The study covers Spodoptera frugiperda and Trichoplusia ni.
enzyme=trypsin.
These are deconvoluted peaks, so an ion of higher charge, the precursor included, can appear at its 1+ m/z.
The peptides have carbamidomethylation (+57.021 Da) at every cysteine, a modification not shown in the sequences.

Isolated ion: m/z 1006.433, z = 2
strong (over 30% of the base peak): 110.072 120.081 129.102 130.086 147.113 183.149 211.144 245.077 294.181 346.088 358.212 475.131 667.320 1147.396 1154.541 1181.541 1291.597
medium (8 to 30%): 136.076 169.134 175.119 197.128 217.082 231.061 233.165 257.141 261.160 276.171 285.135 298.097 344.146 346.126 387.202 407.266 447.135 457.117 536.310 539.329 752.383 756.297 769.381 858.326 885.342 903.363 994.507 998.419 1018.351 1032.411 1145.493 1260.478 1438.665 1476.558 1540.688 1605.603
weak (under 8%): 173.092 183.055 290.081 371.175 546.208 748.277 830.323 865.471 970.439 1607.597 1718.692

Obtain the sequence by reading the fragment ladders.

The neutral mass of the precursor (m/z 1006.433, 2+) is 2010.851 Da.

Series: y; read from: C-terminus; start: water plus a proton (19.018):
y1 147.113: +128.095 = K
y2 294.181: +147.068 = F
y3 407.266: +113.085 = L/I
y4 536.310: +129.044 = E
y6 752.383: +216.073 = a gap consistent with D + T, or E + S
y7 865.471: +113.088 = L/I
y8 994.507: +129.036 = E
y9 1154.541: +160.034 = C(+57.02)
y10 1291.597: +137.056 = H
y11 1438.665: +147.068 = F
Last y -> MH+ (whole peptide): 573.19 = residues not identified by this step

b ions: N-terminus first, starting mass one proton (1.007):
b2 231.061: +230.054 = a mass that would fit D + D
b3 346.088: +115.027 = D
b4 475.131: +129.043 = E
b? 858.326: +383.195 = residues not identified by this step
b? 1018.351: +160.025 = C(+57.02)
b? 1147.396: +129.045 = E
b? 1260.478: +113.082 = L/I
b? 1476.558: +216.080 = a gap consistent with D + T, or E + S
b? 1605.603: +129.045 = E
b? 1718.692: +113.089 = L/I
Taking water and the last b ion from MH+ leaves 275.16 = a gap consistent with F + K

The complement of y 1438.665 lies 99.07 from b 475.131: V

These steps get as far as [230.054 Da]DEVFHCEL[216.080 Da]ELFK, leaving the gaps open. I and L are not distinguished.

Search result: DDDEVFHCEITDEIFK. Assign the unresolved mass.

- DD: calculated 230.054, observed 230.054
- TD: calculated 216.075, observed 216.080
Calculated mass 2010.852 Da; observed 2010.851 Da.

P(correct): 99%
Identified fragments:
110.07,immonium H
120.08,immonium F
129.10,y1-H2O
130.09,y1-NH3
147.11,y1
217.08,internal-TD
231.06,b2
233.17,internal-IF-CO
245.08,internal-DE
257.14,internal-FH-CO
261.16,internal-IF
276.17,y2-H2O
285.14,internal-FH
290.08,internal-CE
294.18,y2
298.10,internal-HC
344.15,internal-DEV
346.09,b3
346.13,internal-TDE
407.27,y3
447.14,a4
457.12,b4-H2O
475.13,b4
536.31,y4
752.38,y6
858.33,b7
865.47,y7
994.51,y8
1018.35,b8
1147.40,b9
1154.54,y9
1260.48,b10
1291.60,y10
1438.67,y11
1476.56,b12
1605.60,b13
1718.69,b14